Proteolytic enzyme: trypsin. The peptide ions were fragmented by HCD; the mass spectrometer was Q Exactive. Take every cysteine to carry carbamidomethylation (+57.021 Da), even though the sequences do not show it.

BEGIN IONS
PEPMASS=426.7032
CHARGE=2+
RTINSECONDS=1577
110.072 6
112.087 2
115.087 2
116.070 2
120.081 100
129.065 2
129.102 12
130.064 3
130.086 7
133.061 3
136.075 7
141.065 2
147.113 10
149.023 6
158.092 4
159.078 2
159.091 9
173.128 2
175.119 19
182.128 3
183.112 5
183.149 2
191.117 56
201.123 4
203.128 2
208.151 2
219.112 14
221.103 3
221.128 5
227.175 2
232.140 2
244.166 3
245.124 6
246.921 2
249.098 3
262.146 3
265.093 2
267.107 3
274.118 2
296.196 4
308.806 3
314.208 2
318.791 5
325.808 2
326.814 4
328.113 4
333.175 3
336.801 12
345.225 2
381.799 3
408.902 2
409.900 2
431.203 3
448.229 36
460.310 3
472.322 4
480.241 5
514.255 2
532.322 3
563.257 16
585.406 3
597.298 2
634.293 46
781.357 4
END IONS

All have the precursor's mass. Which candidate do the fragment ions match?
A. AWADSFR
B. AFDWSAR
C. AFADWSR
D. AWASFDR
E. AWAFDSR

C = AFADWSR.

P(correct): 99%
Annotation: 175.119 -> y1 | 448.229 -> y3 | 563.257 -> y4 | 634.293 -> y5 | 781.357 -> y6 | 219.112 -> b2 | 158.092 -> y1-17 | 245.124 -> y2-17 | 431.203 -> y3-17 | 191.117 -> a2 | 274.118 -> internal WS | 112.087 -> R-17 immonium | 120.081 -> F immonium | 159.091 -> W immonium